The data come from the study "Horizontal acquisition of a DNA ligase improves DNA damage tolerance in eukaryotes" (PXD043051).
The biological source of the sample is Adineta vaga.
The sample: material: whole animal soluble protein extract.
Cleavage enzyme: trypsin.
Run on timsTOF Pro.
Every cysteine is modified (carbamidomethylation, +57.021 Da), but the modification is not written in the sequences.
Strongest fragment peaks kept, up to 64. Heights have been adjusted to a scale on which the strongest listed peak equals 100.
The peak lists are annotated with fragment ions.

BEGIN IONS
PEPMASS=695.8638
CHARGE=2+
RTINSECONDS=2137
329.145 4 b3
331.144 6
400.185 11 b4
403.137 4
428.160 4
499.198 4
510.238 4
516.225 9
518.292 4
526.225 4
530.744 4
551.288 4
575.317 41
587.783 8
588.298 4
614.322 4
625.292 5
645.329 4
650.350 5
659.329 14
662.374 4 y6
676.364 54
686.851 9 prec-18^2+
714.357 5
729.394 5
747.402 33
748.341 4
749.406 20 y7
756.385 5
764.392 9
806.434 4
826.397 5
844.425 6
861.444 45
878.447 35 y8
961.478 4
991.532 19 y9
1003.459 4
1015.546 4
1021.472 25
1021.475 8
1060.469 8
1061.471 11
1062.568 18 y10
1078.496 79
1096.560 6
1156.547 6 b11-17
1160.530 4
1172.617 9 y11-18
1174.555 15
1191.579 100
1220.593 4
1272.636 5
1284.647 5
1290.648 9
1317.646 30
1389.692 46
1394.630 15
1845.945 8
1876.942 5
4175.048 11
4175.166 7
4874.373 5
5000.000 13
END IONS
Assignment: AEQAIESLETTAK
Confidence: high
Runners-up: none
Error: +10.3 ppm | Explained intensity: 15% | Bond coverage: 5 of 12 | Neutral mass: 1389.713 Da
Likely co-fragmented peptide: VVLGCNATGTELR [z=2] - y4 518.292, y5 575.317, y6 676.364, b7 714.357, y7 747.402, y8 861.444, y9 1021.475, y10 1078.496, y11 1191.579, y12 1290.648